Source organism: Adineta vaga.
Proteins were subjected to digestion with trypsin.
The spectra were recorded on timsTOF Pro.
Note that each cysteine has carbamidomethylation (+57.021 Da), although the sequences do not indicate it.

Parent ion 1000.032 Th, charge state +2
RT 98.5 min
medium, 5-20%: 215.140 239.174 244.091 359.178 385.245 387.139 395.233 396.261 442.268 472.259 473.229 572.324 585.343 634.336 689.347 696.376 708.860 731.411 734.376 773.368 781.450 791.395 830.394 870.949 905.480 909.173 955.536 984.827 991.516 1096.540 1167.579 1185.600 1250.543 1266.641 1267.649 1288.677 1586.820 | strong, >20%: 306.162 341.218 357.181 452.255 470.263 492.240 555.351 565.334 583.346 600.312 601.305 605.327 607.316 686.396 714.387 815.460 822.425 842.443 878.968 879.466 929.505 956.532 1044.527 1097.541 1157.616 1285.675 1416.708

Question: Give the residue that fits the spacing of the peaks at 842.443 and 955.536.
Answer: Taking the difference yields 113.093, in agreement with leucine or isoleucine (L/I), residue mass 113.084.

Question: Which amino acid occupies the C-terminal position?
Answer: That is arginine (R).

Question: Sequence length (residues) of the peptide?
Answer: Number of residues: 17.

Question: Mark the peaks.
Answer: 815.460 y6 | 492.240 y3 | 605.327 y4 | 1044.527 y8 | 1157.616 y9 | 555.351 a6 | 929.505 y7 | 565.334 b6-H2O | 1285.675 y10 | 879.466 y15(2+)+i | 583.346 b6 | 1416.708 y11 | 714.387 b7 | 878.968 y15(2+) | 452.255 b5-H2O | 842.443 b8 | 470.263 b5 | 306.162 y2 | 822.425 y14(2+) | 341.218 ILGG internal | 686.396 a7 | 696.376 b7-H2O | 215.140 a2 | 708.860 y11(2+) | 991.516 p-NH3(2+) | 634.336 y10-H2O(2+) | 395.233 b4-H2O | 955.536 b9 | 1167.579 b11-NH3 | 442.268 a5 | 359.178 GGLM internal | 1586.820 y13

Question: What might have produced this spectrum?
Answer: EILGGLMQLDNPLLWMR
Reliability: near certain